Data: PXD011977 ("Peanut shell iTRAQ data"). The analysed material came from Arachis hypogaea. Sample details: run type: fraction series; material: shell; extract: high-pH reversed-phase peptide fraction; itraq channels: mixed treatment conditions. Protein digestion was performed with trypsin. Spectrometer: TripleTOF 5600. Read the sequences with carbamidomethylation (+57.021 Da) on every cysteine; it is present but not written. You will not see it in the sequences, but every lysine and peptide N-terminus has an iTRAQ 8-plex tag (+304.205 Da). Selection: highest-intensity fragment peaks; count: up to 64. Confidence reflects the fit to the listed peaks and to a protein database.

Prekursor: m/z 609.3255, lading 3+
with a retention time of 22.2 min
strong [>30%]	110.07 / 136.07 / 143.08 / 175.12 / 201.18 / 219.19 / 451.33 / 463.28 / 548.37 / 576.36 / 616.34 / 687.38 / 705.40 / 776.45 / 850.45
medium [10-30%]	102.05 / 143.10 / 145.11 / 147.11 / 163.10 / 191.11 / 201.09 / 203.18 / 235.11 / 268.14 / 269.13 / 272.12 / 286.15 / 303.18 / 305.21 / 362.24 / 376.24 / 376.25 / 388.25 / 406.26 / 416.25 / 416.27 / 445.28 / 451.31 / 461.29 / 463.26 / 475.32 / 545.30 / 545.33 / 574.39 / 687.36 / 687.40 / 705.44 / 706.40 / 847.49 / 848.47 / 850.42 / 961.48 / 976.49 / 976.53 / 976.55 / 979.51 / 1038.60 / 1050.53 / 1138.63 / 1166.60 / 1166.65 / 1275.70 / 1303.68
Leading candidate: TGIEAAEYAAEIQR (confidence 0.99)
Chemical formula: C72[13C]7H128N21[15N]O27
Theoretical neutral mass: 1824.9524 Da
Precursor error: +1.2 ppm
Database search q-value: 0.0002
Measured neutral mass: 1824.955 Da
Order not shown by the fragments: none
Ion assignments:
- imm(E), 102.05
- imm(Y), 136.07
- internal AA, 143.08
- y1, 175.12
- internal EA, 201.09
- internal EAA, 272.12
- y2-NH3, 286.15
- y2, 303.18
- intact tag, 305.21
- b1, 406.26
- y3, 416.27
- b2, 463.28
- y4, 545.30
- a3, 548.37
- b3, 576.36
- y5, 616.34
- y6, 687.38
- b4-H2O, 687.40
- b4, 705.40
- b5, 776.45
- b6, 847.49
- y7, 850.45
- y8-H2O, 961.48
- b7, 976.53
- y9, 1050.53